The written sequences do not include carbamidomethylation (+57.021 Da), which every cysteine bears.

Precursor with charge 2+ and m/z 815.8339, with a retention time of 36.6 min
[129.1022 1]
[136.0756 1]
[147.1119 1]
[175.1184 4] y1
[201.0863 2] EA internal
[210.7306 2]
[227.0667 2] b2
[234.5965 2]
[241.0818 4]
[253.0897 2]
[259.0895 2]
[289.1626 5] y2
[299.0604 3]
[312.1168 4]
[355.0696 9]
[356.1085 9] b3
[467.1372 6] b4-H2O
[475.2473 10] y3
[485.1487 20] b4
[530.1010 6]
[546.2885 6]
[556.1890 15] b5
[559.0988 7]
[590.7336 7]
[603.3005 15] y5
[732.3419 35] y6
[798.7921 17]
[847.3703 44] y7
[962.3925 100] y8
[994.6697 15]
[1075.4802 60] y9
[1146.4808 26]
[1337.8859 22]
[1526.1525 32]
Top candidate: [-17.0265]-QDEEALDDEGAWNR 99%
PTMs: cyclisation to pyroglutamate on the N-terminus | Calculated mass: 1629.6543 Da | Error: -0.7 ppm | Matched intensity: 66% | Bond coverage: 11 of 13 | Protein match: Importin N-terminal domain-containing protein (CHLRE_01g034000v5, A0A2K3E702) | Taxon: Chlamydomonas reinhardtii

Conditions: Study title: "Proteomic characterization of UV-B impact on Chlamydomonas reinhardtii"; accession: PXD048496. This sample is of Chlamydomonas reinhardtii origin. Experimental condition: material: cells, membrane-enriched pellet; treatment: UV-B; time: 16 h; medium: High Salt Medium. Enzymatic digestion was performed using trypsin. Data acquired on Q Exactive HF.